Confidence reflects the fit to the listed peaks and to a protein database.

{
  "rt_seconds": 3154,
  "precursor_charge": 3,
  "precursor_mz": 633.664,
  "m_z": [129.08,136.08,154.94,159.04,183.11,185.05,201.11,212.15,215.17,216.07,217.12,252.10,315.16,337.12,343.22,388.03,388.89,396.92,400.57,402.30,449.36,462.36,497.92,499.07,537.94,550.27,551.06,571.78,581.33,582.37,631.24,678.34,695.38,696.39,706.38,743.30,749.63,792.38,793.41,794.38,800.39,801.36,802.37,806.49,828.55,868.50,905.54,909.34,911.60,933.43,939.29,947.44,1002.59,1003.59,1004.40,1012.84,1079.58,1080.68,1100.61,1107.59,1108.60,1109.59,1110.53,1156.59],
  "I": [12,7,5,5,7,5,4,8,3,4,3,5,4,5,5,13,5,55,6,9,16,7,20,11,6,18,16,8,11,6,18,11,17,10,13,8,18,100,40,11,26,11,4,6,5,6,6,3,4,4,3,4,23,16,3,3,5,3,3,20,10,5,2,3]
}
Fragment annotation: 212.15 [y3(2+)] | 216.07 [b2] | 396.92 [y7(2+)] | 402.30 [b4] | 449.36 [b9(2+)] | 497.92 [b10(2+)] | 550.27 [y10(2+)] | 581.33 [y5] | 678.34 [y6-NH3] | 695.38 [y6] | 696.39 [y6 isotope] | 743.30 [b7] | 749.63 [y14(2+)] | 792.38 [y7] | 793.41 [y7 isotope] | 800.39 [b8] | 801.36 [b8 isotope] | 905.54 [y8] | 1002.59 [y9] | 1003.59 [y9 isotope] | 1107.59 [b11] | 1108.60 [b11 isotope] | 1156.59 [y11]
Proposed peptide: SKDAPPFGPPIPNGTTFR (prob. 99%)
Molecular formula: C87H131N23O25
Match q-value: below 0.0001
Neutral mass: 1897.970 Da
Residues whose order the peaks leave open: S1-K2, D3-A4, P5-F7, G14-T15, T16-R18

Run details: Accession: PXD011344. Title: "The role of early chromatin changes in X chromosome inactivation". Taxonomy: Mus musculus. Recorded for this sample: strain: TX1072 female embryonic stem cell line or derived clone; material: embryonic stem cell nuclear extract; extract: anti-FLAG immunoprecipitation, on-bead digest. Proteolysis was carried out with trypsin. The measurements used Orbitrap Fusion as the mass spectrometer and HCD for fragmentation. Low-resolution MS/MS; allow 0.5 m/z on fragment masses.